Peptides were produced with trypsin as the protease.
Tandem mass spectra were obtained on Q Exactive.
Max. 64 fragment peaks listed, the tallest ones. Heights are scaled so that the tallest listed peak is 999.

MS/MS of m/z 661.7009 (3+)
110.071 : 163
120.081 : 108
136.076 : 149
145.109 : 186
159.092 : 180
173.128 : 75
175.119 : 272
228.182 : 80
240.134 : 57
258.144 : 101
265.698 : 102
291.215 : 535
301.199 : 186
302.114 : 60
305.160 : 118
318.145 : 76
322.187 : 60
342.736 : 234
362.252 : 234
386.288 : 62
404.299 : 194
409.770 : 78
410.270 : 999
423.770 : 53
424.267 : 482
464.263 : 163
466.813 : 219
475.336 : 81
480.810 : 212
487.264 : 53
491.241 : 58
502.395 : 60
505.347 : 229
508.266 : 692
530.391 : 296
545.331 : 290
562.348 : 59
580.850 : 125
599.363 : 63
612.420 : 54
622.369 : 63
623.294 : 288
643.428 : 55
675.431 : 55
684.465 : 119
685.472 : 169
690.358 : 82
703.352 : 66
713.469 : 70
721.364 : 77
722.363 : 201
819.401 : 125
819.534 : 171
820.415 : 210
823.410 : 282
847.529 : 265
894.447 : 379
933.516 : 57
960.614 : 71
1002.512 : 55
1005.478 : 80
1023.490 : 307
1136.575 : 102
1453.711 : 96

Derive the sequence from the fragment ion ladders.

The uncharged mass of the precursor at m/z 661.7009 (3+) is 1982.081 Da.

y series read C-terminus first; origin at water plus a proton (19.018):
y1 175.119: +156.101 = R
y2 322.187: +147.068 = F
y3 508.266: +186.079 = W
y4 623.294: +115.028 = D
y5 722.363: +99.069 = V
y6 823.410: +101.047 = T
y7 894.447: +71.037 = A
y8 1023.490: +129.043 = E
y9 1136.575: +113.085 = L/I
y ion 1453.711: +317.136 = a gap (could be M + W, in either order)
From the final y ion to the whole peptide (MH+): 529.38 = a gap (could be K(+144.10) + L/I, after taking off the terminal +144.10, in either order)

b series, read from the N-terminus, starting from a proton (1.007):
b2 530.391: +529.384 = a gap (could be K(+144.10) + L/I, after taking off the terminal +144.10, in either order)
b4 684.465: +154.074 = a gap (could be G + P, in either order)
b5 847.529: +163.064 = Y
b6 960.614: +113.085 = L/I

The steps fix [gap 529.384][gap 154.074]YLEATVDWFR, where a mass stands for residues that they leave open. L stands for leucine or isoleucine, which have the same mass.

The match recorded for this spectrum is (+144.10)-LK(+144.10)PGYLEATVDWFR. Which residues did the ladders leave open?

(+144.10)-LK(+144.10) weighs 529.383, for the gap of 529.384.
PG weighs 154.074, for the gap of 154.074.
Total: 1982.087 Da calculated, 1982.081 Da from the precursor.

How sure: high
Ions assigned: 120.081 (imm. F), 136.076 (imm. Y), 145.109 (tag ion), 159.092 (imm. W), 175.119 (y1+), 265.698 (b2++), 302.114 (int(DW)), 305.160 (y2-NH3+), 318.145 (int(PGY)), 322.187 (y2+), 342.736 (b4++), 424.267 (b5++), 480.810 (b6++), 491.241 (y3-NH3+), 502.395 (a2+), 508.266 (y3+), 530.391 (b2+), 545.331 (b7++), 580.850 (b8++), 622.369 (b9-H2O++), 623.294 (y4+), 684.465 (b4+), 722.363 (y5+), 819.534 (a5+), 823.410 (y6+), 847.529 (b5+), 894.447 (y7+), 960.614 (b6+), 1005.478 (y8-H2O+), 1023.490 (y8+), 1136.575 (y9+), 1453.711 (y12+)